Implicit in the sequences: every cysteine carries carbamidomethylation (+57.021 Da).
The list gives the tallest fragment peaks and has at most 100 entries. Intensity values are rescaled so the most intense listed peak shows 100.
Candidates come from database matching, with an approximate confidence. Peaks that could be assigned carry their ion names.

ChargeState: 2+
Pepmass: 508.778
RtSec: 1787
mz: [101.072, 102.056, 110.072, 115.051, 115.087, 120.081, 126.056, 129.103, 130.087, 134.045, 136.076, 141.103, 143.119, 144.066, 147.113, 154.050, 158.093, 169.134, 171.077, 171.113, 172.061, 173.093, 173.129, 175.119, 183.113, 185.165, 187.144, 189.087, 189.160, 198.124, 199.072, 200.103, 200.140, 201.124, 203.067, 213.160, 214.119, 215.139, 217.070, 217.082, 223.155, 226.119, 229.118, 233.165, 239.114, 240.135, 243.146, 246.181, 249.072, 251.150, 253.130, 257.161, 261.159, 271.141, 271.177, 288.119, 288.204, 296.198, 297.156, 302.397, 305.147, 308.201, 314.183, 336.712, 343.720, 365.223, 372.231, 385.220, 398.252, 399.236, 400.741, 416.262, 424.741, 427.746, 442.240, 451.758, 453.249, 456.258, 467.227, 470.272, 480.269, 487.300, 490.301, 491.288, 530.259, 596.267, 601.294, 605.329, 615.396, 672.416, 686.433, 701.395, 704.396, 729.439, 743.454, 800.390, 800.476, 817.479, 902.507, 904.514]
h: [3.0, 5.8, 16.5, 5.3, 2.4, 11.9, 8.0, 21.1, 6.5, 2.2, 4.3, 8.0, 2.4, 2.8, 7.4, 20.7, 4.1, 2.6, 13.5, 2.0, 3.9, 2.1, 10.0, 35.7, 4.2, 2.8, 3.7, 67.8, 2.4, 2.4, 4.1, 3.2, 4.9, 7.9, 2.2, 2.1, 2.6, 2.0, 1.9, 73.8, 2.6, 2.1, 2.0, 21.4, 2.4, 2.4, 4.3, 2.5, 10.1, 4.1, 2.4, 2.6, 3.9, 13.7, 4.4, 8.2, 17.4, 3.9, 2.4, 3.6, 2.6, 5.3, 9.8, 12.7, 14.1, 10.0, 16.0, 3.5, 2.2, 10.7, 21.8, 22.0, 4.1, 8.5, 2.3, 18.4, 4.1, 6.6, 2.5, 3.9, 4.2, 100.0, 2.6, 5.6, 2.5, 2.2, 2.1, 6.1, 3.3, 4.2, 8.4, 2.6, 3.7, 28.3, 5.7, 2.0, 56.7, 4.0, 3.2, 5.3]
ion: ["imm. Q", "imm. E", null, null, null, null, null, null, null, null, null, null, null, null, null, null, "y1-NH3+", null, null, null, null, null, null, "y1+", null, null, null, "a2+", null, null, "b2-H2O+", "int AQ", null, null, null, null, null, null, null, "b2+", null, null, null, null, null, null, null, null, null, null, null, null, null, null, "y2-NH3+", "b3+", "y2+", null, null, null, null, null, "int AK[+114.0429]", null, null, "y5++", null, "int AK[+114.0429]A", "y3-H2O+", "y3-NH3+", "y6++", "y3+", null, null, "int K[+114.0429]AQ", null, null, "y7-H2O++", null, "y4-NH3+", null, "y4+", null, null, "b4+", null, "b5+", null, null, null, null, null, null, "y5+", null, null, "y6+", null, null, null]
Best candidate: SEAK[+114.0429]AQLR
Estimated probability: 0.99
Other contenders: none
Modifications: a diglycine remnant of ubiquitin on K4 | Elemental formula: C41H73N15O15 | Matched intensity: 54% | Cleavages seen: 6 of 7 | Source protein: Glypican-1 (GPC1, P35052) | Protein's organism: Homo sapiens | Neutral mass: 1015.541 Da | Peptide ends: one end was not made by the enzyme | Order not shown by the fragments: S1-E2

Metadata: The biological material was derived from Homo sapiens. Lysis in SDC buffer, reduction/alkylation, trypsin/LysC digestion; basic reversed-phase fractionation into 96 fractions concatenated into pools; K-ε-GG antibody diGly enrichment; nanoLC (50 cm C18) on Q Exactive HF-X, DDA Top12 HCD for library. The sample: strain: U2OS; material: cells; treatment: MG132 (proteasome inhibitor); dose: 10 µM; time: 4 h; medium: DMEM with 10% fetal bovine serum; extract: diGly (K-ε-GG) antibody enrichment; fraction: pool P1. The peptides result from digestion with trypsin. Fragmentation by HCD.